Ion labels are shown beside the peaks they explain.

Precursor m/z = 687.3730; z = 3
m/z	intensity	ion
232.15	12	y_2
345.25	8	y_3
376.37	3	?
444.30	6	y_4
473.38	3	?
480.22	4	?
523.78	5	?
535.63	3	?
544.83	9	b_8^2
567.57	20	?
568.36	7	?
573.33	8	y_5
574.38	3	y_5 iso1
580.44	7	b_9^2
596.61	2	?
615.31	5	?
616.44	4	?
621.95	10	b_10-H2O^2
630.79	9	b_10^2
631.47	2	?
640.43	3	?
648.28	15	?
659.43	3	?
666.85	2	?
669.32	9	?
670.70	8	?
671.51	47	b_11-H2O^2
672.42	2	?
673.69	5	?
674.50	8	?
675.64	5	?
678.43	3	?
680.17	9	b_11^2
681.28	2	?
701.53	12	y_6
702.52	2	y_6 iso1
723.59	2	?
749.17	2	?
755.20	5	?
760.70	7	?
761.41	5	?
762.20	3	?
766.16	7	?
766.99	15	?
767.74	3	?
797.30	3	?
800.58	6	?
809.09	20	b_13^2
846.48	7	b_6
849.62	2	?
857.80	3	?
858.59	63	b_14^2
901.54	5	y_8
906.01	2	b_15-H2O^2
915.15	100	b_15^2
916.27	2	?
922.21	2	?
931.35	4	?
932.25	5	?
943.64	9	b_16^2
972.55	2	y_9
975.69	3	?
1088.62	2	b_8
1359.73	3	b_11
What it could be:
  (+229.16)-AVSTEELEATVQEVLGR - 0.90
PTMs: a TMT 6/10/11-plex tag on the N-terminus | Share of listed intensity explained: 64% | Cleavages seen: 10 of 16 | Species: Homo sapiens

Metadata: Sampled organism(s): Homo sapiens. The peptides come from proteins digested with trypsin. The fragmentation method was CID, and the measurements were made on Orbitrap Fusion Lumos. The fragment scans are low resolution (about ±0.5 m/z).